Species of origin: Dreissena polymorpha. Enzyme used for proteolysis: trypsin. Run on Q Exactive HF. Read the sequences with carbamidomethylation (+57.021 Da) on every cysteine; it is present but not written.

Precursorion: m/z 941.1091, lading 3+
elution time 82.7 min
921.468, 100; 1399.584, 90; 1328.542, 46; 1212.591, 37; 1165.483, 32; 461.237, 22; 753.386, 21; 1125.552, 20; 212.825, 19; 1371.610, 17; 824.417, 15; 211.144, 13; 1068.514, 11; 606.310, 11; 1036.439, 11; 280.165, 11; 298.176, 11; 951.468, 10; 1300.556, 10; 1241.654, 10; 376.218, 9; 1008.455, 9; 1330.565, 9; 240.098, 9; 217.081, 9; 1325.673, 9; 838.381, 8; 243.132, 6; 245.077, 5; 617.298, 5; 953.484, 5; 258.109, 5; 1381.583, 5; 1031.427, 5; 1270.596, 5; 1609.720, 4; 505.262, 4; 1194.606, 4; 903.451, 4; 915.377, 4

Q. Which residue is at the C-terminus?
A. Lysine, i.e. K.

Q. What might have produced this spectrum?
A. [Gln->pyro-Glu]-QMIEEGLDHEYAPISGFPAFTEASAK
How sure: 0.99

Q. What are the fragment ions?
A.
int PI 211.14
int IE 243.13
int PIS-H2O 280.17
int PIS 298.18
y4 376.22
y9^2+ 461.24
y5 505.26
y6 606.31
int PAFTEA 617.30
y8 824.42
y9-H2O 903.45
y9 921.47
b9 1036.44
y11 1125.55
b10 1165.48
y12 1212.59
a11 1300.56
y13 1325.67
b11 1328.54
b12-H2O 1381.58
b12 1399.58
b14 1609.72

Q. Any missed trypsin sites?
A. Missed cleavages: none.

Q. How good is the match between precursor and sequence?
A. Calc. m/z 941.1057, error +3.6 ppm.